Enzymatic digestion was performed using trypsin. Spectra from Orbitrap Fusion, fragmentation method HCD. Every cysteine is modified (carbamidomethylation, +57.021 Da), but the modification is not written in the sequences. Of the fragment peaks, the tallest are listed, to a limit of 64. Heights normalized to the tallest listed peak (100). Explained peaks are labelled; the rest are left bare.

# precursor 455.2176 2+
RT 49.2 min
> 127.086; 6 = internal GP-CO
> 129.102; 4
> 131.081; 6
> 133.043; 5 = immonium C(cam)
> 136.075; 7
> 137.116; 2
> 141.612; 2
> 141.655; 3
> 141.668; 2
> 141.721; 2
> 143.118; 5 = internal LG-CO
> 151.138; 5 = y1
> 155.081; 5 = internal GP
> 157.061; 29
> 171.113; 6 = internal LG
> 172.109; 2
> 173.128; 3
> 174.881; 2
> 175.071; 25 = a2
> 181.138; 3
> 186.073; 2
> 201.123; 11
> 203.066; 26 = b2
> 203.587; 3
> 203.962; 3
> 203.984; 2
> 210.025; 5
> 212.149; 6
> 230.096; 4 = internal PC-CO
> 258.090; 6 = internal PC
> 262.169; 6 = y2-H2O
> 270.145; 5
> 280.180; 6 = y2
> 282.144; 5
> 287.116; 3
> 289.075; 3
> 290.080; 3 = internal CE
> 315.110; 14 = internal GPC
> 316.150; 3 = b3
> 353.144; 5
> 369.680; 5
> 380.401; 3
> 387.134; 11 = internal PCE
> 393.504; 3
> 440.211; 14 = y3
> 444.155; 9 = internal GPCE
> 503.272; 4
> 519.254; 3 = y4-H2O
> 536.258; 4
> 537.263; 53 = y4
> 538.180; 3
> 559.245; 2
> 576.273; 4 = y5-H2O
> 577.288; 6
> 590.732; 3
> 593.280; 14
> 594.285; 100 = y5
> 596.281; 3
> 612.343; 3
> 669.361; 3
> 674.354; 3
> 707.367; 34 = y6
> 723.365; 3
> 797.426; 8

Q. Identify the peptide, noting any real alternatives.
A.
1) SDLGPCEK[Label:2H(4)]	0.99

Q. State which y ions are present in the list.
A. y1, y2, y3, y4, y5 and y6.

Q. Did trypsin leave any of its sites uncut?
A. No site was missed.

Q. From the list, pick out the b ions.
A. b2 and b3.

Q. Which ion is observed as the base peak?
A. The signal at m/z 594.285 is annotated y5: the last 5 residues (GPCEK), charge 1+.